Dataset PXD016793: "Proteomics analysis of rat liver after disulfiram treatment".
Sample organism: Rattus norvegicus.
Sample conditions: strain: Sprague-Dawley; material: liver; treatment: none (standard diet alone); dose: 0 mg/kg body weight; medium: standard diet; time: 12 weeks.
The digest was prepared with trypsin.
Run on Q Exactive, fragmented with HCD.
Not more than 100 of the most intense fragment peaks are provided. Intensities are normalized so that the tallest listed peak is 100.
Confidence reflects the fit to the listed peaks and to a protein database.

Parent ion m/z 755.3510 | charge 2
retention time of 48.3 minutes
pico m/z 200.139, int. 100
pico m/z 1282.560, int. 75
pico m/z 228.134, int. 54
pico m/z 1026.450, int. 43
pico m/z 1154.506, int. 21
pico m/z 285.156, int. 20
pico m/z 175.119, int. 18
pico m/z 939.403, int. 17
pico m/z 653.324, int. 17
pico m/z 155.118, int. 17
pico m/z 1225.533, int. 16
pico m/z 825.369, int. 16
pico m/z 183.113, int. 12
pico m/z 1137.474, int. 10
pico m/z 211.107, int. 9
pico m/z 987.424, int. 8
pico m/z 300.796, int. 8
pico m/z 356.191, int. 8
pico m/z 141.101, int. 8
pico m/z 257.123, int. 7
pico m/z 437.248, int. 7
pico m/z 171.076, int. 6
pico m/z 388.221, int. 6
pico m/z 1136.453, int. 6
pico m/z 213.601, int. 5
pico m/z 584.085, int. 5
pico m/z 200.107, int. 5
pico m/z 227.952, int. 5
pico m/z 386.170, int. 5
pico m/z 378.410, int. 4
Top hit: NIGAQSNGDSEYVR
Match confidence: secure, 99%
Modified residues: none | Calculated monoisotopic mass: 1508.6855 Da | Mass error: +1.3 ppm | Share of listed intensity explained: 81% | Bonds covered: 9 of 13 | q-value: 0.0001 | From protein: Cytochrome P450 4V2 (Cyp4v2, A2RRT9) | Precursor neutral mass: 1508.687 Da | Order not fixed by the main ion series: N1-I2, G8-D9, S10-E11, Y12-V13
Peak identities:
a2: 200.14
y12: 1282.56
b2: 228.13
y9: 1026.45
y10: 1154.51
b3: 285.16
y1: 175.12
y8: 939.40
y5: 653.32
y11: 1225.53
y7: 825.37
y10-NH3: 1137.47
b2-NH3: 211.11
b4: 356.19
int(GAQ): 257.12
y3: 437.25